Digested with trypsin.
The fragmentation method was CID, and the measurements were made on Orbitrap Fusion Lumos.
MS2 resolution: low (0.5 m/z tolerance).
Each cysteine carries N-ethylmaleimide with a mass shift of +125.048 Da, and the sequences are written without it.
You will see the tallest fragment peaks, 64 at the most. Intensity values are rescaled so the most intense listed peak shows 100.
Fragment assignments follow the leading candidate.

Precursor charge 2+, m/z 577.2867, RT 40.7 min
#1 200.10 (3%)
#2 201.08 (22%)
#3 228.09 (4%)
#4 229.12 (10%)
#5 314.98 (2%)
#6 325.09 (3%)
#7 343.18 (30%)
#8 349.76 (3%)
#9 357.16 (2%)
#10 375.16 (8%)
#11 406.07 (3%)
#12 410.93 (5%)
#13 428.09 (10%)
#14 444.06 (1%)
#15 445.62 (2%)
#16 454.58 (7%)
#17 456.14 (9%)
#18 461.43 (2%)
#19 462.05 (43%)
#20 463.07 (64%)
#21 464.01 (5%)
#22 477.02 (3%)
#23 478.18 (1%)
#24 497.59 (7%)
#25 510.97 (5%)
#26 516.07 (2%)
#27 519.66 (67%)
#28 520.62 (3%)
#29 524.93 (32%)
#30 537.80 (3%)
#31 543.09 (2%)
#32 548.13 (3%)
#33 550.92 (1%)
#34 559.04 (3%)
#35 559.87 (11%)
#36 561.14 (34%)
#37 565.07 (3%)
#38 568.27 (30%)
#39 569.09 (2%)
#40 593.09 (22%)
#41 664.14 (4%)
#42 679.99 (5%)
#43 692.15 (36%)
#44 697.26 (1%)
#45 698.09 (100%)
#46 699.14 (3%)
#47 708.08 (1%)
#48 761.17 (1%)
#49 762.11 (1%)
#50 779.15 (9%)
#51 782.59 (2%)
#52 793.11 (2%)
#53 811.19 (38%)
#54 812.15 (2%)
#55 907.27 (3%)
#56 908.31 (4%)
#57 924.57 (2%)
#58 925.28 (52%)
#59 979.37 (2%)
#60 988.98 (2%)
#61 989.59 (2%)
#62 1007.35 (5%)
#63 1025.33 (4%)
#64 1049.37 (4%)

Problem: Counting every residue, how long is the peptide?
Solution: It contains 9 residues.

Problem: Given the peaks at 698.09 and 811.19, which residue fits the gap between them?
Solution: Measured gap 113.10 versus residue mass 113.08: a match to leucine or isoleucine (L/I).

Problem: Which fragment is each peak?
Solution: 201.08 a2+; 229.12 b2+; 314.98 a3+; 325.09 b3-H2O+; 343.18 b3+; 349.76 y5++; 375.16 y2+; 406.07 y6++; 428.09 a4+; 456.14 b4+; 462.05 y3+; 463.07 y7++; 519.66 y8++; 543.09 y4-H2O+; 561.14 y4+; 568.27 precursor-H2O++; 593.09 b5+; 692.15 b6+; 698.09 y5+; 699.14 y5+ M+1; 779.15 b7+; 811.19 y6+; 812.15 y6+ M+1; 907.27 y7-H2O+; 908.31 y7-NH3+; 925.28 y7+; 1007.35 b8+

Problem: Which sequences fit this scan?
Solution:
1. DLNIHVSCK (prob. 0.99)

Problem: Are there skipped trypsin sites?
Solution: No site was missed.